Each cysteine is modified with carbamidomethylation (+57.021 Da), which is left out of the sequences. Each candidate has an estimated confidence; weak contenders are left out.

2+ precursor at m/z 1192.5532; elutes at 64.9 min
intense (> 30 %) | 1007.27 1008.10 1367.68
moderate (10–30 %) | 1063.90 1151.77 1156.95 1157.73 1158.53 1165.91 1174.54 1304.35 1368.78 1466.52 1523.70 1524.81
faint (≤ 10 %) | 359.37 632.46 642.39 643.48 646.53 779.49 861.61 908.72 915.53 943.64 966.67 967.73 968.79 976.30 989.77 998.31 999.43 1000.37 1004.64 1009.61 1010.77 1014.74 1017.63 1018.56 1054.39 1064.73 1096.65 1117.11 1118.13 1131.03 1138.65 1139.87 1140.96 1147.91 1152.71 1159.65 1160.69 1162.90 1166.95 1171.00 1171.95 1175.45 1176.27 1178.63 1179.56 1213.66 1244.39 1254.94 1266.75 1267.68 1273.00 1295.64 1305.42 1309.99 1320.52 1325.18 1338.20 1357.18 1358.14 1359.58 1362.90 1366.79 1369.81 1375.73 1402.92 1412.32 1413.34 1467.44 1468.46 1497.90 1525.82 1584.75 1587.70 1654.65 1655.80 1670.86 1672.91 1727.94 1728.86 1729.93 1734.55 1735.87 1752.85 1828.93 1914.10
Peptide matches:
1) EELPSTGFGVTQETEFCIPDK (0.99)
Modifications: only the fixed ones | Molecular formula: C104H158N24O38S | Theoretical neutral mass: 2383.0890 Da | Precursor mass error: +1.2 ppm | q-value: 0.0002 | Organism: Mus musculus | Order not shown by the fragments: P4-S5, T14-E15, C17-I18, P19-K21
Interpreted peaks: y3 359.37; y5 632.46; y6 779.49; y8 1009.61; y9 1138.65; y10 1266.75; y11 1367.68; y12 1466.52; y13 1523.70; y14 1670.86; y15 1727.94; y16 1828.93; y18^2 1007.27; y19^2 1063.90; b8 861.61; b10 1017.63; b13 1375.73; b16 1752.85; y18-H2O^2 998.31; b15-H2O 1587.70; b16-NH3 1735.87; y8+i 1010.77; b10+i 1018.56; y10+i 1267.68; y11+i 1368.78; y12+i 1467.44; y13+i 1524.81; y15+i 1728.86

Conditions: The sample derives from Mus musculus. Digested with trypsin. Fragmentation by CID; spectra measured on LTQ Orbitrap. The fragment scans are low resolution (about ±0.5 m/z).